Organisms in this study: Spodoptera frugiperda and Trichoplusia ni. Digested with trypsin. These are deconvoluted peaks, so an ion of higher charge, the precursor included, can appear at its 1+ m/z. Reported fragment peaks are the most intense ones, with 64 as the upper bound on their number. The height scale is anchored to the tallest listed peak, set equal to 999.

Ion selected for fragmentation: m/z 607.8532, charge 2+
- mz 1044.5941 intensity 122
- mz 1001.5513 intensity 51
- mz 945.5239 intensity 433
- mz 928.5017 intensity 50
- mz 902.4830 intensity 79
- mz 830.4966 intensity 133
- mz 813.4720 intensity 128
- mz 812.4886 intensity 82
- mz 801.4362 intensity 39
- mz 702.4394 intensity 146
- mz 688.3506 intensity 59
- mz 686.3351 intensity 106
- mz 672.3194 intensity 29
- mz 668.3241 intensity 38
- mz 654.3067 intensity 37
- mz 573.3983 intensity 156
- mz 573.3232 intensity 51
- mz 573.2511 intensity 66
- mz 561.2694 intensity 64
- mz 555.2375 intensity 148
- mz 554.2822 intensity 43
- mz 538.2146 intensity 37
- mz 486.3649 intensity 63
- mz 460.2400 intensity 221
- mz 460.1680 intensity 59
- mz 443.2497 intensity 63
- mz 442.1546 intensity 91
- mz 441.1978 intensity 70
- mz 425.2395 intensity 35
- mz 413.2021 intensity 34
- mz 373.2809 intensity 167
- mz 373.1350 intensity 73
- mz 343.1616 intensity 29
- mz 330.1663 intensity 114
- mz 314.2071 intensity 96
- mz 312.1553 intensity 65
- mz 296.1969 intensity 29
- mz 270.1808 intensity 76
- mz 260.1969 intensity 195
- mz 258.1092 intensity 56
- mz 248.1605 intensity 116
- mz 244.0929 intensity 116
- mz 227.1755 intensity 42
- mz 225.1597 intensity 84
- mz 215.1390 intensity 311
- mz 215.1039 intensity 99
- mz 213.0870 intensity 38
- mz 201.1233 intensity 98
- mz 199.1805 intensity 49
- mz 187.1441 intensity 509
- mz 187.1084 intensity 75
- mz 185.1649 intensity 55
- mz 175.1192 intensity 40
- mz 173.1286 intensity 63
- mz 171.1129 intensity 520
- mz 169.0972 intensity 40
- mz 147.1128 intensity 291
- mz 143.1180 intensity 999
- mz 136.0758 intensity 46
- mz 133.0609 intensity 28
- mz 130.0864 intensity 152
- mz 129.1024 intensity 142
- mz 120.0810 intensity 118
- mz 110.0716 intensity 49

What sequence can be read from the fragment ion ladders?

A precursor at m/z 607.8532 with charge 2+ means a neutral mass of 1213.692 Da.

y-ion ladder, read starting at the C-terminus, from H2O plus a proton (19.018):
y1 147.1128: +128.0950 = K
y2 260.1969: +113.0841 = L/I
y3 373.2809: +113.0840 = L/I
y4 486.3649: +113.0840 = L/I
y5 573.3983: +87.0334 = S
y6 702.4394: +129.0411 = E
y7 830.4966: +128.0572 = Q
y8 945.5239: +115.0273 = D
y9 1044.5941: +99.0702 = V
Last y ion to whole peptide (MH+): 170.11 = a gap that could be A + V, or G + L/I

b fragments, read from the N-terminus, starting with one proton (1.007):
b2 171.1129: +170.1056 = a gap that could be A + V, or G + L/I
b3 270.1808: +99.0679 = V

These singly charged ions give only part of the sequence: [170.1056]VDQESLLLK. Read L as L or I.

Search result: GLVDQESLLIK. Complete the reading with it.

The gap of 170.1056 is GL, calculated 170.106.
Peptide mass: 1213.692 Da (calculated).

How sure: almost certain, 99%
Fragment matches:
* 129.1024 = y1-H2O
* 130.0864 = y1-NH3
* 143.1180 = a2
* 147.1128 = y1
* 171.1129 = b2
* 173.1286 = int. SL-CO
* 187.1084 = int. VD-CO
* 199.1805 = int. LL-CO
* 201.1233 = int. SL
* 215.1039 = int. VD
* 227.1755 = int. LL
* 244.0929 = int. DQ
* 258.1092 = int. QE
* 260.1969 = y2
* 270.1808 = b3
* 296.1969 = int. SLL-H2O
* 312.1553 = int. ESL-H2O
* 314.2071 = int. SLL
* 330.1663 = int. ESL
* 343.1616 = int. VDQ
* 373.1350 = int. DQE
* 373.2809 = y3
* 443.2497 = int. ESLL
* 460.1680 = int. DQES
* 486.3649 = y4
* 573.3983 = y5
* 702.4394 = y6
* 812.4886 = y7-H2O
* 813.4720 = y7-NH3
* 830.4966 = y7
* 928.5017 = y8-NH3
* 945.5239 = y8
* 1044.5941 = y9